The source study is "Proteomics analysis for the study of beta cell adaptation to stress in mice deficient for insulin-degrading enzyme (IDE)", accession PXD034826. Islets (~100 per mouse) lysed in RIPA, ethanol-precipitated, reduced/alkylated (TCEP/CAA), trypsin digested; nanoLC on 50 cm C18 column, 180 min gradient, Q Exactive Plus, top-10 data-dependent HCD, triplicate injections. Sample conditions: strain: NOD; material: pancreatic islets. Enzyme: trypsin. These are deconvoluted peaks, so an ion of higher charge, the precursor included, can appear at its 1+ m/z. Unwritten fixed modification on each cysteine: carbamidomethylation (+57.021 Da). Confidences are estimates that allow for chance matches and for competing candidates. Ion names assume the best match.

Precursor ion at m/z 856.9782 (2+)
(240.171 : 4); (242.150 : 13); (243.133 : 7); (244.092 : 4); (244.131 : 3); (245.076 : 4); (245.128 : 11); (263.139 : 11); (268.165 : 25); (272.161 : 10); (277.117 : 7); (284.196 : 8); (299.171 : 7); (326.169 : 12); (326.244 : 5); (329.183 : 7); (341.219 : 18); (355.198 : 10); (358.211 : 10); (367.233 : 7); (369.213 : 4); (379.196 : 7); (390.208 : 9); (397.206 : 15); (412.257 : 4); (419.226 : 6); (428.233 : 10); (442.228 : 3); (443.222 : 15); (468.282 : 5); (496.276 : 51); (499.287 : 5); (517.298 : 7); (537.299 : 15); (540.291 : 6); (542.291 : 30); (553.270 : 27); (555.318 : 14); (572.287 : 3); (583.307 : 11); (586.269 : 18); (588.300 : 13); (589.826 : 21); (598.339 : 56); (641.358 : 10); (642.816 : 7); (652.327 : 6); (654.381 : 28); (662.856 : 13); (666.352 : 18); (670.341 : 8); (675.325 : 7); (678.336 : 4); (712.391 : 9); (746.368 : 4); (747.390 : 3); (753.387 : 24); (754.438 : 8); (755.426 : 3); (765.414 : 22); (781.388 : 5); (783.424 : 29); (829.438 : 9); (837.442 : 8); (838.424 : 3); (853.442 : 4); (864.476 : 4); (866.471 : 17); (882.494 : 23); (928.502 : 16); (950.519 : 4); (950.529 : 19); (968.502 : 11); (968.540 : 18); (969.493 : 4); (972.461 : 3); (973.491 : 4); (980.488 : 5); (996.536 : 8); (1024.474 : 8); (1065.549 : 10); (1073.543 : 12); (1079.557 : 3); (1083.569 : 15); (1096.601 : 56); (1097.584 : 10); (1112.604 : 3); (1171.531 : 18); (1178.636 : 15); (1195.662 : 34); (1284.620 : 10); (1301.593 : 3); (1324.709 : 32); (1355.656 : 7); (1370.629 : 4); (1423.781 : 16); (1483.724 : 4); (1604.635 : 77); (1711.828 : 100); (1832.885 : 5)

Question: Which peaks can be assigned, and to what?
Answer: 496.276: b5, 1324.709: b13, 783.424: b8, 268.165: internal-PAV, 882.494: b9, 765.414: b8-H2O, 968.540: a10, 341.219: internal-IQV, 1423.781: b14, 397.206: b4, 1083.569: b11, 443.222: internal-NSIQ, 1178.636: b12-H2O, 326.169: b3, 583.307: b6, 272.161: y3-H2O, 1065.549: b11-H2O, 355.198: internal-PAVS, 670.341: b7, 996.536: b10, 284.196: internal-VLA, 517.298: y5, 329.183: internal-SIQ, 379.196: b4-H2O, 652.327: b7-H2O, 468.282: a5, 499.287: y5-H2O, 864.476: b9-H2O, 369.213: a4, 412.257: internal-QVLA, 442.228: internal-PAVSS, 755.426: a8

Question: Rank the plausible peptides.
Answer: VEPAVSSIVNSIQVLAS (99%)

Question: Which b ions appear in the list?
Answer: b3, b4, b5, b6, b7, b8, b9, b10, b11, b13 and b14.

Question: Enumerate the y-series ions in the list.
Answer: y5.

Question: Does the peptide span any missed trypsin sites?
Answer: Count: 0.

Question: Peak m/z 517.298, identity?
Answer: m/z 517.298 is y5: the last 5 residues (QVLAS), charge 1+.